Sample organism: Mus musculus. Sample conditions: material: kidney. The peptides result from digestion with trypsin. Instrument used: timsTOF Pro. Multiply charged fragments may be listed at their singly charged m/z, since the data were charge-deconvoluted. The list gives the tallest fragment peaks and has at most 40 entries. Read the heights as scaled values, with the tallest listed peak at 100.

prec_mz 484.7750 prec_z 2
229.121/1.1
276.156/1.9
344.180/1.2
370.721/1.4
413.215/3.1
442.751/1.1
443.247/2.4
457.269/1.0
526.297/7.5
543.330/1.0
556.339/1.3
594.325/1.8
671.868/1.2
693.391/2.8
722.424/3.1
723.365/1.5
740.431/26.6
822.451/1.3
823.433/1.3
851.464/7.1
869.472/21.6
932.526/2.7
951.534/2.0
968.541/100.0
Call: VEK(+86.04)IHEK
Match probability: 90%
Theoretical neutral mass: 967.5338 Da | Mass error: +1.7 ppm | Explained intensity: 94% | Bonds covered: 6 of 6 | Species: Mus musculus | Measured neutral mass: 967.535 Da | Stretches of unproven order: none
Annotated peaks:
mz,ion
968.541,precursor
740.431,y5
869.472,y6
526.297,y4
851.464,y6-H2O
413.215,y3
722.424,y5-H2O
693.391,b5
443.247,b3
276.156,y2
594.325,internal EK(+86.04)IH
370.721,y5^2+
556.339,b4
822.451,b6
344.180,internal EK(+86.04)
229.121,b2
457.269,internal EK(+86.04)I